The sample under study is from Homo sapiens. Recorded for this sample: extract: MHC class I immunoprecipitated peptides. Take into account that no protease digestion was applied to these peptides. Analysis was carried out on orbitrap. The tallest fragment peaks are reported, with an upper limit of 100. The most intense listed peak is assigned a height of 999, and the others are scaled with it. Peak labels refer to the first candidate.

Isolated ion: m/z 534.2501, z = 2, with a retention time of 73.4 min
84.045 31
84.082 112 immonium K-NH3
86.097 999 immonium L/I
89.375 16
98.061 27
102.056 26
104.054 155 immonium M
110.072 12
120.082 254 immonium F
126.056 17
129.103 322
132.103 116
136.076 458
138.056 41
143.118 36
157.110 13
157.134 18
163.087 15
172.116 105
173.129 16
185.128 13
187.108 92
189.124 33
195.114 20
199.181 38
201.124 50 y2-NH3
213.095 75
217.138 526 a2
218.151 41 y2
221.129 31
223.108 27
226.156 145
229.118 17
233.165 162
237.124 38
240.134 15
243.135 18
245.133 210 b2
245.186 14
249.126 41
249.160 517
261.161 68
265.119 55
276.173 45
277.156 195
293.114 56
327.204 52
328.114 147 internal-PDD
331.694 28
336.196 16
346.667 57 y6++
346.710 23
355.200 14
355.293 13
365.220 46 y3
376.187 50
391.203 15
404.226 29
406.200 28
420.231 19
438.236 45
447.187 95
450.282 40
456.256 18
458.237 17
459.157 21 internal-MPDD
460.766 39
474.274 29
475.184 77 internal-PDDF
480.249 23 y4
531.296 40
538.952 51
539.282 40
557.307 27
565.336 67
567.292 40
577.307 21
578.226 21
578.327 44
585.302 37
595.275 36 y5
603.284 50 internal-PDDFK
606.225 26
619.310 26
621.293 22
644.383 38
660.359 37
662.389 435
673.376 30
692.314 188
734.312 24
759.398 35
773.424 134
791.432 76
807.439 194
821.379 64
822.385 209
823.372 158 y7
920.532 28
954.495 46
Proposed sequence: MLMPDDFKA [high, 99%]
Chemical formula: C47H74N10O14S2; Calculated monoisotopic mass: 1066.4827 Da; Precursor mass error: +2.7 ppm; Share of listed intensity explained: 35%; Cleavages seen: 6 of 8; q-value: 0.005; Observed mass: 1066.486 Da; Stretches of unproven order: M1-L2, K8-A9